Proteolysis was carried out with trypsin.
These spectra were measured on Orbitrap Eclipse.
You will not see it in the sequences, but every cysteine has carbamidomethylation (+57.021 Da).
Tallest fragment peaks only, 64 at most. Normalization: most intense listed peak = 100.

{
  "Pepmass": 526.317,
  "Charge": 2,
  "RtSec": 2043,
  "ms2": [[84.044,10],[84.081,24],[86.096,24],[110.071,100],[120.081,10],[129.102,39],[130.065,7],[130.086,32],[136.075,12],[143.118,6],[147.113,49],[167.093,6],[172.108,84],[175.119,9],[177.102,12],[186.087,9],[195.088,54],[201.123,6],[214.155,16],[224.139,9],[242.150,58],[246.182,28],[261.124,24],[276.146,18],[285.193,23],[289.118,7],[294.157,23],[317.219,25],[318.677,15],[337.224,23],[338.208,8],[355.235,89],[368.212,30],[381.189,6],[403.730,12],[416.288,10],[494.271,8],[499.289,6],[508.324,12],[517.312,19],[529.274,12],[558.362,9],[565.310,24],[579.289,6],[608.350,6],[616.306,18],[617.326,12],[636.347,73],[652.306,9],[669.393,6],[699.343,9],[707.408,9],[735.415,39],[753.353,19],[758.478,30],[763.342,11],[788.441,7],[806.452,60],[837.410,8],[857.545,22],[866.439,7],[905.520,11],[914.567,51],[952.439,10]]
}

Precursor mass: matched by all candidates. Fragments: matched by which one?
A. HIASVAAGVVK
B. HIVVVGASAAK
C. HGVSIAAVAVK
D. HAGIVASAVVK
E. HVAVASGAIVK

(C)

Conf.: 0.99
Fragment matches: 110.071 (immonium H), 355.235 (internal IAAV), 636.347 (b7), 806.452 (b9), 242.150 (internal AAV), 195.088 (b2), 914.567 (y10), 147.113 (y1), 735.415 (b8), 129.102 (y1-H2O), 130.086 (y1-NH3), 758.478 (y8), 368.212 (b8++), 246.182 (y2), 317.219 (y3), 84.081 (immonium K-NH3), 565.310 (b6), 86.096 (immonium L/I), 294.157 (b3), 857.545 (y9), 517.312 (p-H2O++), 276.146 (b3-H2O), 318.677 (b7++), 403.730 (b9++), 905.520 (b10), 416.288 (y4), 558.362 (y6), 494.271 (b5), 788.441 (b9-H2O), 201.123 (internal SI), 167.093 (a2), 608.350 (a7), 381.189 (b4)